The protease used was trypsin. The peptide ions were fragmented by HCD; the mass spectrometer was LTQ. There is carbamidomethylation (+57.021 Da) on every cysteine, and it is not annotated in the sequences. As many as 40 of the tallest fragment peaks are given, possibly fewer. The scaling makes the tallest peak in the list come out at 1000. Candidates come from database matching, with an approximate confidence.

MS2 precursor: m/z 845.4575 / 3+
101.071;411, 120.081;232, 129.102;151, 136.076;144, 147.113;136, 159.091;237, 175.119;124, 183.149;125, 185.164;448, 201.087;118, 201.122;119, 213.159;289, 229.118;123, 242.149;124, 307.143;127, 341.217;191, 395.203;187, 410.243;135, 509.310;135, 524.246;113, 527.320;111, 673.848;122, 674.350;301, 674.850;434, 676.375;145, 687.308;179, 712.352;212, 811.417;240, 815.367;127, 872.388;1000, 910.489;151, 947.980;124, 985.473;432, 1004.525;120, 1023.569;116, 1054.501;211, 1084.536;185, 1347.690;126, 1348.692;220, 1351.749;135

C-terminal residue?
Arginine, i.e. R.

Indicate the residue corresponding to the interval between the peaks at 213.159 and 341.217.
Observed 128.058, residue mass 128.059, matched to glutamine (Q).

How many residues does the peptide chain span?
Number of residues: 22.

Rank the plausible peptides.
VLQSVIPIKDEEVVLGQYEGYR - confident

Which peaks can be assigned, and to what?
{"Q immonium": 101.071, "Y immonium": 136.076, "y1+": 175.119, "a2+": 185.164, "int EV-CO": 201.122, "b2+": 213.159, "int EV": 229.118, "int LQ": 242.149, "b3+": 341.217, "y3+": 395.203, "b4-H2O+": 410.243, "b5-H2O+": 509.310, "y4+": 524.246, "b5+": 527.320, "b12++": 676.375, "y5+": 687.308, "y12-H2O++": 712.352, "y6+": 815.367, "y7+": 872.388, "y16++": 947.980, "y8+": 985.473, "y17++": 1004.525, "y9+": 1084.536, "b12+": 1351.749}

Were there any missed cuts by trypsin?
Missed cleavage count: 1; located after K9.

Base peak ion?
Ion: y7+. m/z: 872.388. Corresponds to the last 7 residues (GQYEGYR), charge 1+.